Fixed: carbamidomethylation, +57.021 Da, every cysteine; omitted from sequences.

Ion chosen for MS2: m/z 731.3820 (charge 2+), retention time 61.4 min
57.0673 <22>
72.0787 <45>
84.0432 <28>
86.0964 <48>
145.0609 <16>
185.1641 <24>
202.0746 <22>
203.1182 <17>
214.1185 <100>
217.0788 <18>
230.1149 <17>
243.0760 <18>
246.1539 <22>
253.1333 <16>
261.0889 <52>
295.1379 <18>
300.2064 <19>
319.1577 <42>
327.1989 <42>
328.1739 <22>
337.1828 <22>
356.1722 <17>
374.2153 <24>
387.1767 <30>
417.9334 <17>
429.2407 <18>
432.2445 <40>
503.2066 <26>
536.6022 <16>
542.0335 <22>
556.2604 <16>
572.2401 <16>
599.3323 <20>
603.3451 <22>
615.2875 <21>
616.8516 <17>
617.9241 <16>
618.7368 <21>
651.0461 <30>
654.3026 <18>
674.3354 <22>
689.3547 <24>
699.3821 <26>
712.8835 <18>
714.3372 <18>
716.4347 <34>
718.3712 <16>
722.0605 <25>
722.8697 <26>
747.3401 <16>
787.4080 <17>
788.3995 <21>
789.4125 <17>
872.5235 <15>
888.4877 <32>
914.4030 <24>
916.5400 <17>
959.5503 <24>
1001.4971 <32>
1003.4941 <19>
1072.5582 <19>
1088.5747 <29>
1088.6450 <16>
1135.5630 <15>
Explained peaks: 319.16 -> y3 +GDK, 432.24 -> y4 +L, 603.35 -> y5 +K(+43.01), 716.43 -> y6 +I, 872.52 -> y8 +GV, 959.55 -> y9 +S, 1088.57 -> y10 +E, 261.09 -> b2 +EM, 243.08 -> b2-H2O, 572.24 -> b5-H2O, 722.87 -> parent-NH3++, 72.08 -> imm. V, 84.04 -> imm. E-H2O, 86.10 -> imm. L/I
Plausible peptides:
1. EMIESGVIK(+43.01)LGDK: fairly high, 90%
Modified residues: carbamylation on K9
Formula: C62H108N16O22S
Precursor error: -3.4 ppm
Matched intensity: 28%
Bond coverage: 8 of 12
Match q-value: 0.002
Measured neutral mass: 1460.749 Da
Order not fixed by the main ion series: E1-M2, G6-V7, G11-K13

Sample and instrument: This one is from Morus alba. The digesting enzyme was trypsin. Tandem mass spectra were obtained on 6550 iFunnel Q-TOF LC/MS by means of CID fragmentation.